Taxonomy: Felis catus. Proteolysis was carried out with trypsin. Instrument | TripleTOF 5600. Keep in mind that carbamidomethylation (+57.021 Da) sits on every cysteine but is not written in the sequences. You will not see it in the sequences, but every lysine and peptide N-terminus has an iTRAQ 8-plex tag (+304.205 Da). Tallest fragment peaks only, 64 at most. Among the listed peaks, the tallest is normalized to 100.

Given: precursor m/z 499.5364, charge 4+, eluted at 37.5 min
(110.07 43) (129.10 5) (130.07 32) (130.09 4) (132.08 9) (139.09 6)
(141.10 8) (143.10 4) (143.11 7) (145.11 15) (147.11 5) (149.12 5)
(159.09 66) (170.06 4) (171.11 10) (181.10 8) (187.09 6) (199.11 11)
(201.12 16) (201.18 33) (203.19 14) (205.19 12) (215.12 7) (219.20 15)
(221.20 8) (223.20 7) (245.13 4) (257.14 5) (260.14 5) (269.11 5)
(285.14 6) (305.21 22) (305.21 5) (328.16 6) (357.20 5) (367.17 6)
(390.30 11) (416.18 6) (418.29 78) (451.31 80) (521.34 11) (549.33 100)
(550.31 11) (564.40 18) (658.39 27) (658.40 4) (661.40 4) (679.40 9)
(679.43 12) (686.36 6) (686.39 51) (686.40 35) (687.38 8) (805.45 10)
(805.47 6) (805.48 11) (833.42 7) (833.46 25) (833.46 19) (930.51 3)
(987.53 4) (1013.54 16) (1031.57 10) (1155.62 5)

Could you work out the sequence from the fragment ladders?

Neutral precursor mass: 1994.116 Da, from m/z 499.5364 at charge 4+.

y ladder, starting at 19.018 for water plus a proton, read from the C-terminus:
y1 451.31: +432.29 = K(+304.21)
y2 564.40: +113.09 = L/I
y3 679.43: +115.03 = D
End of the y ladder to MH+: 1315.69 = residues left unassigned

Here is the b series, read from the N-terminus and starting from a proton (1.007):
b1 418.29: +417.28 = L/I with the terminal +304.21
b2 549.33: +131.04 = M
b3 686.40: +137.07 = H
b4 833.46: +147.06 = F
b5 930.51: +97.05 = P
b6 1031.57: +101.06 = T

Given the precursor mass, the b ion at 1031.57 and the y ion at 679.43 break bonds that are 285.13 apart: a gap, perhaps E + R, or V + W

That gives LMHFPT<285.13>DLK; these steps do not settle the rest. L stands for leucine or isoleucine, which have the same mass.

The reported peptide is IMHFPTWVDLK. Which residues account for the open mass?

285.13 = WV (calculated 285.148)
Its calculated mass is 1994.127 Da, and the precursor gives 1994.116.

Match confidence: 0.99
Assigned peaks: imm. H at 110.07; imm. W at 159.09; PT-CO internal at 171.11; PT-H2O internal at 181.10; PT internal at 199.11; MH internal at 269.11; cleaved tag at 305.21; a1 at 390.30; b1 at 418.29; y1 at 451.31; a2 at 521.34; b2 at 549.33; y2 at 564.40; a3 at 658.40; y3 at 679.43; b3 at 686.40; a4 at 805.47; b4 at 833.46; b5 at 930.51; b6-H2O at 1013.54; b6 at 1031.57